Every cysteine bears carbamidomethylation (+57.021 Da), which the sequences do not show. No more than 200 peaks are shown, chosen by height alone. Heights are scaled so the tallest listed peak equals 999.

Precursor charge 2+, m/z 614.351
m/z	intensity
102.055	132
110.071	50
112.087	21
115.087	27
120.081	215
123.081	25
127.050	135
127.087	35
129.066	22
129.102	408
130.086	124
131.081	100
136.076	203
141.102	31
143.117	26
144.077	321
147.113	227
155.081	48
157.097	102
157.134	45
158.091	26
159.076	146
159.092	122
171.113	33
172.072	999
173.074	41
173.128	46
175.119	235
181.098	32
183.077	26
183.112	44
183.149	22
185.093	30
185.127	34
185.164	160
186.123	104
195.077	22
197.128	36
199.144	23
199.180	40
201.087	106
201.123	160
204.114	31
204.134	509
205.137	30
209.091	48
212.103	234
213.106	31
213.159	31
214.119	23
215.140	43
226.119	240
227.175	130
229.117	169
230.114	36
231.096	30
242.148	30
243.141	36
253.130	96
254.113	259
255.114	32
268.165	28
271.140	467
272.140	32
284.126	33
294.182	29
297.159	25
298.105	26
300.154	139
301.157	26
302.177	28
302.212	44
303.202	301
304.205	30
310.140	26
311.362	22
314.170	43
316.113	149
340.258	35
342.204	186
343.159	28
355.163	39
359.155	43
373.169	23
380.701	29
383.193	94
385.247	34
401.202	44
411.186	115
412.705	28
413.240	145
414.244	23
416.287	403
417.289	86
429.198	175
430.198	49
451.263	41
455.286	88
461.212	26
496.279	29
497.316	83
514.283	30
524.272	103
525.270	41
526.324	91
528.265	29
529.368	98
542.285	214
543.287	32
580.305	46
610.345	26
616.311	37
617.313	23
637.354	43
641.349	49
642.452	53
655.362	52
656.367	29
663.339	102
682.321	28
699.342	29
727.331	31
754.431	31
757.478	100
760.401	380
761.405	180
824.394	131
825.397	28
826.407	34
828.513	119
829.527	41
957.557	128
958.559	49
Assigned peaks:
- 147.11: y(1)
- 204.13: y(2)
- 303.20: y(3)
- 416.29: y(4)
- 529.37: y(5)
- 642.45: y(6)
- 757.48: y(7)
- 828.51: y(8)
- 957.56: y(9)
- 172.07: b(2)
- 271.14: b(3)
- 699.34: b(7)
- 129.10: y(1)-H2O
- 130.09: y(1)-NH3
- 186.12: y(2)-H2O
- 253.13: b(3)-H2O
- 254.11: b(3)-NH3
- 144.08: a(2)
- 243.14: a(3)
- 298.11: internal EAD-H2O
- 300.15: internal VEA
- 316.11: internal EAD
- 340.26: internal LIL
- 342.20: internal DLI
- 413.24: internal ADLI
- 429.20: internal EADL
- 455.29: internal DLIL
- 102.06: imm(E)
- 173.07: b(2) iso1
- 205.14: y(2) iso1
- 255.11: b(3)-NH3 iso1
- 301.16: internal VEA iso1
- 304.21: y(3) iso1
- 414.24: internal ADLI iso1
- 417.29: y(4) iso1
- 430.20: internal EADL iso1
- 958.56: y(9) iso1
Best match: NGVEADLILVGK
How sure: near certain
PTMs: none | Matched intensity: 50% | Cleavages seen: 10 of 11 | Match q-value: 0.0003 | Source protein: ATP synthase gamma chain, chloroplastic (ATPC, Q41075) | Residues: 166-177 | Species: Phaeodactylum tricornutum | Measured neutral mass: 1226.687 Da

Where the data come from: The sample was prepared from Phaeodactylum tricornutum. Proteins were proteolysed with trypsin. Fragmentation was carried out by HCD, with Q Exactive HF as the instrument.